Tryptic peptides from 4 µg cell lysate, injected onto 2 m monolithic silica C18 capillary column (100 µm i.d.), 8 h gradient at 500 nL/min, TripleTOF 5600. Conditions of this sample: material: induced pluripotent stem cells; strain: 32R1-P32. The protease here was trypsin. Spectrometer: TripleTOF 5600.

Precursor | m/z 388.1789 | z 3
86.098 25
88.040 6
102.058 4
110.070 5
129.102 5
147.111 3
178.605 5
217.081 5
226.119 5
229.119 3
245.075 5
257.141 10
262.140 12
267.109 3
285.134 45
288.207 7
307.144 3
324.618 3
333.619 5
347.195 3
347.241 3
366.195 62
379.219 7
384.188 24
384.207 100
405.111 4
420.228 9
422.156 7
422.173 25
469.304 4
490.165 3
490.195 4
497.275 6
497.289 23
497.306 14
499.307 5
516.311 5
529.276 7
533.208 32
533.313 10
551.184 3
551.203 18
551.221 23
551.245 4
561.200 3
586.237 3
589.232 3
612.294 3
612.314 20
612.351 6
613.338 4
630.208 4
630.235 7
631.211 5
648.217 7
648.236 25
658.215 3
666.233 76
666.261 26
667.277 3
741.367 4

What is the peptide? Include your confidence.
HFVLDEC(+57.02)DK 99%

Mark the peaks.
b3 = 384.21 | y5 = 666.23 | b3-H2O = 366.20 | b2 = 285.13 | y4-H2O = 533.21 | y3 = 422.17 | y5-H2O = 648.24 | immonium L/I = 86.10 | y4 = 551.22 | b4 = 497.29 | b5 = 612.31 | y2 = 262.14 | a2 = 257.14 | immonium D = 88.04 | immonium H = 110.07 | y5++ = 333.62 | DE-CO internal = 217.08 | y1-H2O = 129.10 | DE internal = 245.08 | DEC(+57.02) internal = 405.11 | b6 = 741.37 | y1 = 147.11 | LD internal = 229.12 | y4-H2O++ = 267.11 | y5-H2O++ = 324.62

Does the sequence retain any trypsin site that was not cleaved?
The peptide contains none.